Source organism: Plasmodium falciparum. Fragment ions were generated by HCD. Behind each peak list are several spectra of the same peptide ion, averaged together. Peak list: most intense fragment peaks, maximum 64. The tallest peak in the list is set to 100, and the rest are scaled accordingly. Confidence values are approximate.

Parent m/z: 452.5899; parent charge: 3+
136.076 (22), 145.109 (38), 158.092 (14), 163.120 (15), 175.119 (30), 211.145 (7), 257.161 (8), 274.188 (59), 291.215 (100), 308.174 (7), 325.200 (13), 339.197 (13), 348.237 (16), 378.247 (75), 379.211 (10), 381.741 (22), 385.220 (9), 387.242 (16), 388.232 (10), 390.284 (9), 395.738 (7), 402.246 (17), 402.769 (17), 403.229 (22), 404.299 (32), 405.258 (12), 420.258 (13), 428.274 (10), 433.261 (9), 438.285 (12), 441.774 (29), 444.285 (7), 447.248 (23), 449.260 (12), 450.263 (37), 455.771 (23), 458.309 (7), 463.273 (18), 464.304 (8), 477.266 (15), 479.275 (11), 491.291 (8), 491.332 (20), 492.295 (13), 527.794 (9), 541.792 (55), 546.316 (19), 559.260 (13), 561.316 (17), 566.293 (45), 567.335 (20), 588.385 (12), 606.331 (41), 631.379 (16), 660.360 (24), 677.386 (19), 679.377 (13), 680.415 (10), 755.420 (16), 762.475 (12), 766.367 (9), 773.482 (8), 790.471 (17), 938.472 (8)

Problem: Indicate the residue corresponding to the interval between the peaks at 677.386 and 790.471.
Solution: They sit 113.085 apart, and that matches leucine or isoleucine (L/I) (residue mass 113.084).

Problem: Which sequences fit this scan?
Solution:
  (itraq4)-YRVNLYEVR (99%)

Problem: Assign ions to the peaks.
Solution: immonium Y = 136.076 | whole tag = 145.109 | y1-NH3+ = 158.092 | y1+ = 175.119 | y2-NH3+ = 257.161 | y2+ = 274.188 | b1+ = 308.174 | b4++ = 339.197 | y3-H2O+ = 385.220 | b5++ = 395.738 | y3+ = 403.229 | b2-NH3+ = 447.248 | b6++ = 477.266 | b7++ = 541.792 | b3-NH3+ = 546.316 | y4+ = 566.293 | b4-NH3+ = 660.360 | b4+ = 677.386 | y5+ = 679.377 | a5+ = 762.475 | b5+ = 790.471